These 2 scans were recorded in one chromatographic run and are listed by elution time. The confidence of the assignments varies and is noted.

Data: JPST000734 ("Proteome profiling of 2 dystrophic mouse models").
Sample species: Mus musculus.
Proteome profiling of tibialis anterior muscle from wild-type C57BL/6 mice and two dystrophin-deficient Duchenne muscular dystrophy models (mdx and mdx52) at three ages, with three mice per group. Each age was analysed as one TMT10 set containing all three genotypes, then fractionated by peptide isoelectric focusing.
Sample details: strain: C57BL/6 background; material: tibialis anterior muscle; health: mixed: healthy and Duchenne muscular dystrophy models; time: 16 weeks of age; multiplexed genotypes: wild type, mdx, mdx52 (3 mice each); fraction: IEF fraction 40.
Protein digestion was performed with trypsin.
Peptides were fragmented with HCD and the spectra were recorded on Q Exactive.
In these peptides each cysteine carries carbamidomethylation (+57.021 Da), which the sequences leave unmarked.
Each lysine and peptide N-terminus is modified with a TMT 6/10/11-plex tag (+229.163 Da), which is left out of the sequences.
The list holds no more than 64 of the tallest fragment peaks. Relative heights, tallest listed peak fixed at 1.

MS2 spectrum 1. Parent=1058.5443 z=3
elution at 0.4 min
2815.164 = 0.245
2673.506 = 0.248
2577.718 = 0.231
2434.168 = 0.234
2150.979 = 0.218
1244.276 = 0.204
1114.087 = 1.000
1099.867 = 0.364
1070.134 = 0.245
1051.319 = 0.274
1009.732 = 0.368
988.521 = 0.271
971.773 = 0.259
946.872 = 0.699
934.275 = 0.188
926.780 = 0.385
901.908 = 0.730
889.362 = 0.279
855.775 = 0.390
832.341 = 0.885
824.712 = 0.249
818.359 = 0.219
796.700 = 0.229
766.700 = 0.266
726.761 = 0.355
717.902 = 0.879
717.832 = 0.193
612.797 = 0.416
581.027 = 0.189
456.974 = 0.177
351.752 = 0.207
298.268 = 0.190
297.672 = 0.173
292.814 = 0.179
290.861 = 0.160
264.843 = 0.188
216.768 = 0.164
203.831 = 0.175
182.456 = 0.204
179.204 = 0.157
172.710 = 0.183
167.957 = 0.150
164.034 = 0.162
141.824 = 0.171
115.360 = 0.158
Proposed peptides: unidentified
Precursor neutral mass: 3172.611 Da

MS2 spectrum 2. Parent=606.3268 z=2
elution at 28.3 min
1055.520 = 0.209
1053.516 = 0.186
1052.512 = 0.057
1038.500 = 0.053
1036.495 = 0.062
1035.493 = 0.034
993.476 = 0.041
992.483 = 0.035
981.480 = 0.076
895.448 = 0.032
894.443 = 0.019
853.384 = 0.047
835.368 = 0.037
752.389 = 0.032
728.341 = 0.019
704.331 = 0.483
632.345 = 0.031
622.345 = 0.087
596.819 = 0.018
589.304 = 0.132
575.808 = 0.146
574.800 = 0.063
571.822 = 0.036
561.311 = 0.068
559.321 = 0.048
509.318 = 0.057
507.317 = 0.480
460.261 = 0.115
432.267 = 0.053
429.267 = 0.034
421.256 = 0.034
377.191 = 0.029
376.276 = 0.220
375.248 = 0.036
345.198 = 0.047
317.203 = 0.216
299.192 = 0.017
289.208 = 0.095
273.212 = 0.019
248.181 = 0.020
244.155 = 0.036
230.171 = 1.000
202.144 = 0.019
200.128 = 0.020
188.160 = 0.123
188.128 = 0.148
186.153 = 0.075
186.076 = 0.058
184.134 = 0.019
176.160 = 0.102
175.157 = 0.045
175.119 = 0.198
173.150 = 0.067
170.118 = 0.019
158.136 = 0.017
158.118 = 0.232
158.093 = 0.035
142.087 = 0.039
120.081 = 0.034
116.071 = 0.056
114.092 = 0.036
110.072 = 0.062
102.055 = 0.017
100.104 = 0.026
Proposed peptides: no peptide assigned
Precursor neutral mass: 1210.639 Da